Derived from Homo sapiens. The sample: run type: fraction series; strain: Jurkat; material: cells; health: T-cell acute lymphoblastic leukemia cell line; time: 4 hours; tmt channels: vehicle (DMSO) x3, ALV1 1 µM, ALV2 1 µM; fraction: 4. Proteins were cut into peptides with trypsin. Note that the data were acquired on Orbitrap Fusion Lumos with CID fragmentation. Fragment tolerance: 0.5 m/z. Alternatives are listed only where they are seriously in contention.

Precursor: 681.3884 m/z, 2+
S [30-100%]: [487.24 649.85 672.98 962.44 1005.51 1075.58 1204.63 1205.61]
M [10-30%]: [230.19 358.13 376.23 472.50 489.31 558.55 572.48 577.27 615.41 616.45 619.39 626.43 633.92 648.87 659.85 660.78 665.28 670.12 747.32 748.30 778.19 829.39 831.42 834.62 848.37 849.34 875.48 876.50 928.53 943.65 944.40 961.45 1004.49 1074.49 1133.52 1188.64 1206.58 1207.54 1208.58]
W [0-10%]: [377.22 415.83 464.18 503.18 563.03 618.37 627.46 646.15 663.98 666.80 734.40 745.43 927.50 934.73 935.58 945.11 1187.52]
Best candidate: [TMT6plex]-QEMETILLR
Confidence in the match: 0.99
Modifications: a TMT 6/10/11-plex tag on the N-terminus | Calculated monoisotopic mass: 1360.7587 Da | Error: +2.6 ppm | Protein: Progesterone-induced-blocking factor 1 (PIBF1, Q8WXW3) | Measured neutral mass: 1360.762 Da | Order taken from the database: none
Peak identities: 358.13: b1, 487.24: b2, 615.41: y5, 618.37: b3, 747.32: b4, 831.42: b5-NH3, 848.37: b5, 875.48: y7, 944.40: b6-NH3, 961.45: b6, 1004.49: y8, 1074.49: b7, 1187.52: b8